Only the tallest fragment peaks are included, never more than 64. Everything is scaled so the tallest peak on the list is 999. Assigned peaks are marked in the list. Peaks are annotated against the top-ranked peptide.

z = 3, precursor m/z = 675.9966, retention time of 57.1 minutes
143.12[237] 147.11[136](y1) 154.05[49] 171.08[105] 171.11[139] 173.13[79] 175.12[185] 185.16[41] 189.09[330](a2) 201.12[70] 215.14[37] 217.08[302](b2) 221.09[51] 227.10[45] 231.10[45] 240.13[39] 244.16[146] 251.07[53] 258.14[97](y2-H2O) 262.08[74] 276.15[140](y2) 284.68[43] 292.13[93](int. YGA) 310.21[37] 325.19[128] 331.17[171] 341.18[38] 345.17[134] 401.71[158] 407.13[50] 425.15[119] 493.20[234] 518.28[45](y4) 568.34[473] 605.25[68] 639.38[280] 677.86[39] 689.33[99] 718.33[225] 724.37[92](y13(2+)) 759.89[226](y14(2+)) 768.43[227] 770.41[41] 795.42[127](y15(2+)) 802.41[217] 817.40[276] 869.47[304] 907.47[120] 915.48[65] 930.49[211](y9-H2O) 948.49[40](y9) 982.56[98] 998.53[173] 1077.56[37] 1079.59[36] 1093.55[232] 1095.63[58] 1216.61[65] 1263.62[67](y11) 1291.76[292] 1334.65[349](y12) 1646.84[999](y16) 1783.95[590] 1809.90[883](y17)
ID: SEYGAALAWEK[Methyl]GSSGLEEK (likely)

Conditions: Derived from Homo sapiens. Sample conditions: material: laser-microdissected glomeruli (FFPE kidney biopsy); clinical group: dense deposit disease. Digestion protease: trypsin.